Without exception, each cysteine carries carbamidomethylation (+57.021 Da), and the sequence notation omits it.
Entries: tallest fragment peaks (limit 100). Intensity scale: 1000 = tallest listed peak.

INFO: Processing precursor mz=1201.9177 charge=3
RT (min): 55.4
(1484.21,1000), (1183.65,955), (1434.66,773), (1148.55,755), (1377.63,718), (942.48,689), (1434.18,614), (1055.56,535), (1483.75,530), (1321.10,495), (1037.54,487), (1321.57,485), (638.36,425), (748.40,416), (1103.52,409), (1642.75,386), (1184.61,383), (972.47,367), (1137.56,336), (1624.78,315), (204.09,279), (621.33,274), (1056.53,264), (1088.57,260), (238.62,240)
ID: KNNPAIVIIGNNGQIHYDHQNDGASQALASCQR
Conf.: low, 60%
Close rivals: none of these (low, 40%)
Annotation:
b6-NH3: 621.33
b6: 638.36
y11: 1148.55
y24++: 1321.10
y13: 1377.63
y26++: 1434.18
b28-NH3++: 1483.75
y15: 1642.75

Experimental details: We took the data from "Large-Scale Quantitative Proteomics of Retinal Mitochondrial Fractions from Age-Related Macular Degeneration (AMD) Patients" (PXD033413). Material from Homo sapiens was analysed. Sample details: material: retinal pigment epithelium, organelle-enriched fraction; clinical group: early AMD (Minnesota Grading System stage 2). Cleaved with trypsin. Data were collected on Orbitrap Fusion Lumos.